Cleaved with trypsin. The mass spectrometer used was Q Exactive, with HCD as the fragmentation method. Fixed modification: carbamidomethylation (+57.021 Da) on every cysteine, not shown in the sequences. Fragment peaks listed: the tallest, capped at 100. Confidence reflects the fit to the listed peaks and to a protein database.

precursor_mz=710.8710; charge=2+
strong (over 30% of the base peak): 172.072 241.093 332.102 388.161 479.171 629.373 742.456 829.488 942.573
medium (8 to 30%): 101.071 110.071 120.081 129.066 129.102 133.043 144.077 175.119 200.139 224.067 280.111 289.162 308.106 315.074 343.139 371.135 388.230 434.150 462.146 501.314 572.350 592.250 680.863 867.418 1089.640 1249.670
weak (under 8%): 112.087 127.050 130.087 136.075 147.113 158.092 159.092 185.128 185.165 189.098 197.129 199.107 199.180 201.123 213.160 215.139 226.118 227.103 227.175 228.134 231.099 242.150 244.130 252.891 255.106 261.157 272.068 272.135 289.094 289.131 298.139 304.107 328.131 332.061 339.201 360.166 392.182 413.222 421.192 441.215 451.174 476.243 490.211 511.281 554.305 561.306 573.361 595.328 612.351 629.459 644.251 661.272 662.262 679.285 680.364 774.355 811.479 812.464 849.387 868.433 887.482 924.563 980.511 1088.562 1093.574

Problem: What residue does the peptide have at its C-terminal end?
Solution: R = arginine.

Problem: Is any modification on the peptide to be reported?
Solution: Yes, namely carbamylation on the N-terminus.

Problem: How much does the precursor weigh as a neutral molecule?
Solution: Applying (m/z − 1.00728) × 2 yields 1419.727 Da.

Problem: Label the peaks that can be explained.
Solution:
imm. Q	101.071
imm. R-NH3	112.087
imm. F	120.081
int GA	129.066
imm. C(cam)	133.043
a1	144.077
y1-NH3	158.092
b1	172.072
y1	175.119
int AL	185.128
int LV-CO	185.165
int LS	201.123
int LV	213.160
int LGA	242.150
y2-NH3	272.135
int CF-CO	280.111
y2	289.162
a2	304.107
int CF	308.106
b2-NH3	315.074
b2	332.102
y3	388.230
int CFL	421.192
a3	451.174
b3-NH3	462.146
b3	479.171
y4	501.314
y5	572.350
b4	592.250
y6-NH3	612.351
y6	629.373
b5-H2O	661.272
b5-NH3	662.262
b5	679.285
y7	742.456
b6-H2O	774.355
y8-H2O	811.479
y8-NH3	812.464
y8	829.488
b7	849.387
y9-H2O	924.563
y9	942.573
y10	1089.640
y11	1249.670

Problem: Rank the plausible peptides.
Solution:
1) (carb)-QCFLSLGALVNR | 0.90